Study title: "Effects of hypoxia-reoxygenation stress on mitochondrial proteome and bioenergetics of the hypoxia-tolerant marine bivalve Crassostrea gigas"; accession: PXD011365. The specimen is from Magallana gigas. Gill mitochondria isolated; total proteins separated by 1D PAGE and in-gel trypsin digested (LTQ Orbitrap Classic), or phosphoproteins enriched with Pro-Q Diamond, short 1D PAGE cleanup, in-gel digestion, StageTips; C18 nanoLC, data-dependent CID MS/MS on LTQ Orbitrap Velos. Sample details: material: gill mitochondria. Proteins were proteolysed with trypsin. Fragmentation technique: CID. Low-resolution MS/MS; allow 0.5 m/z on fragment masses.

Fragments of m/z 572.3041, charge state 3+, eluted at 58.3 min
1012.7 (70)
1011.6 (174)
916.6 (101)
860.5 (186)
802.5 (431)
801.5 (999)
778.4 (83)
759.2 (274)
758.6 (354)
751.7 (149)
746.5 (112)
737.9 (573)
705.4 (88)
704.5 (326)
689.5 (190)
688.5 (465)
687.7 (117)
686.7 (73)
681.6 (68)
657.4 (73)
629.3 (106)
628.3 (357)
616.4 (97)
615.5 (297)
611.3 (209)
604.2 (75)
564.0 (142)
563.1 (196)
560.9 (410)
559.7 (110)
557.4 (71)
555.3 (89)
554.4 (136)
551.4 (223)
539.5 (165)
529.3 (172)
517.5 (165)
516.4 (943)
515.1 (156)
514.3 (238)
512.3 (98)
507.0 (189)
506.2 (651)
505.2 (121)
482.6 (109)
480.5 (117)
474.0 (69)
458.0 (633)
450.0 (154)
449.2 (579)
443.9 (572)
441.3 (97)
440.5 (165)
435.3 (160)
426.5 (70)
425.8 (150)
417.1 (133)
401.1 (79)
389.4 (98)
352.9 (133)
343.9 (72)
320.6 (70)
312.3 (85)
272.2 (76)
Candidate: AQKDNM[Oxidation]PLLDAIIEK
Confidence: high
Mods: oxidation on M6
Intensity explained: 37%
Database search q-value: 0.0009
Peak identities:
| m/z | ion |
|---|---|
| 801.5 | y7 |
| 506.2 | y13^3 or y9^2 |
| 458.0 | b8^2 or y8^2 |
| 688.5 | y6 |
| 802.5 | y7 M+1 |
| 758.6 | y13^2 |
| 704.5 | b6 |
| 514.3 | b9^2 |
| 689.5 | y6 M+1 |
| 1011.6 | y9 |
| 529.3 | a5 |
| 352.9 | b6^2 |
| 389.4 | y3 |
| 705.4 | b6 M+1 |
| 557.4 | b5 |
| 1012.7 | y9 M+1 |